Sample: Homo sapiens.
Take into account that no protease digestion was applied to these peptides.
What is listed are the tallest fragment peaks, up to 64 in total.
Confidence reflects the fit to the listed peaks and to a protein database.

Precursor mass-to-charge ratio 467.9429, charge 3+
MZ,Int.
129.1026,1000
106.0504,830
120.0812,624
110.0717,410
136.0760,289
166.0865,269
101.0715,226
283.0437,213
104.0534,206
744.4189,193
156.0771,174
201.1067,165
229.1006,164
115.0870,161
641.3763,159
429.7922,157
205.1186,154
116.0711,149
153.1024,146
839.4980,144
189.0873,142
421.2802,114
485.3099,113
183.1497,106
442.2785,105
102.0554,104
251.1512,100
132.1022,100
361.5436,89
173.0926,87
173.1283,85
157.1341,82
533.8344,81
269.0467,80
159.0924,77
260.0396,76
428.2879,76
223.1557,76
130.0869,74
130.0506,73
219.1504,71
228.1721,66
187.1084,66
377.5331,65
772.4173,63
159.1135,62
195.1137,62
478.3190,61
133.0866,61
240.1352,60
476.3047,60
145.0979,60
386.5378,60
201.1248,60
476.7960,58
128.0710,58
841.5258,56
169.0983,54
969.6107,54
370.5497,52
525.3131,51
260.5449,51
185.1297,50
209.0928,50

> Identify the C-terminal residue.
Serine, symbol S.

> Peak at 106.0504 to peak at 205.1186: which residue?
Delta = 99.0682; match: valine (V) (residue mass 99.0684).

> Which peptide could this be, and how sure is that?
KVSLKTALQPMVS
Certainty: 0.99
Competing matches: nothing close

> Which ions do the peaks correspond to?
ion	m/z
y1+ +S	106.0504
y2+ +V	205.1186
b2+ +KV	228.1721
b4+ +SL	428.2879
b8++	421.2802
b9+ +Q	969.6107
b9++	485.3099
b10++ +P	533.8344
y2-H2O+	187.1084
b9-H2O++	476.3047
b9-NH3++	476.7960
Imm-Q	101.0715
Imm-M	104.0534

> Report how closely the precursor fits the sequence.
Since the calculated m/z is 467.9427, the error works out to +0.5 ppm.

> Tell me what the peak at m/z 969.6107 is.
Peak m/z 969.6107 -> b9+: the first 9 residues (KVSLKTALQ), charge 1+.

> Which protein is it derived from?
Uromodulin (UMOD, P07911), residues 432 to 444.